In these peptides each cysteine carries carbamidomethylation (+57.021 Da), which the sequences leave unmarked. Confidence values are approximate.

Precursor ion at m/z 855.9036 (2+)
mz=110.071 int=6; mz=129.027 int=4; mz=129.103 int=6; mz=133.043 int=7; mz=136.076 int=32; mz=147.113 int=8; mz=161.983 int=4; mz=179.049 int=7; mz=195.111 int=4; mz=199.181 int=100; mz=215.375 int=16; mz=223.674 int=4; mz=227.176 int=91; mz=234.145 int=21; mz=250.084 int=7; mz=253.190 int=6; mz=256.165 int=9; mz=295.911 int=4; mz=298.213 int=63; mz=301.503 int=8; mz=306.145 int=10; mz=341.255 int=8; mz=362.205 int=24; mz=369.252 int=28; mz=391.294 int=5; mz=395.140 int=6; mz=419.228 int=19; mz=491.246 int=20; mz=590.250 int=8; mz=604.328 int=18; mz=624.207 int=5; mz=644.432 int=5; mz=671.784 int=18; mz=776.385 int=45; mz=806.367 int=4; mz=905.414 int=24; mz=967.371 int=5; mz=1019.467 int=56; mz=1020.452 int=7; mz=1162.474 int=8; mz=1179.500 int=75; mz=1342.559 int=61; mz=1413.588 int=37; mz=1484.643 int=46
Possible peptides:
1) LIAAYCNEGDIEGASK, near certain
Chemical formula: C72H115N19O27S; Theoretical neutral mass: 1709.7931 Da; Intensity explained: 89%; Bond coverage: 12 of 15; Order not fixed by the main ion series: G9-D10, G13-A14
Assignments:
147.113  y1
234.145  y2
362.205  y4
491.246  y5
604.328  y6
776.385  y8
905.414  y9
1019.467  y10
1179.500  y11
590.250  y11^2
1342.559  y12
671.784  y12^2
1413.588  y13
1484.643  y14
227.176  b2
298.213  b3
369.252  b4
129.103  y1-H2O
1162.474  y11-NH3
199.181  a2
341.255  a4
256.165  int(IAA)
306.145  int(AAY)
395.140  int(AYC)
419.228  int(IAAY)
133.043  C(cam) immonium
136.076  Y immonium

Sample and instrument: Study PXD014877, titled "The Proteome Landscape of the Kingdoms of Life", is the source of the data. Sample conditions: organism: Gallus gallus; fraction: high-pH fraction 7. Enzyme used for proteolysis: trypsin. Note that the data were acquired on Q Exactive with HCD fragmentation.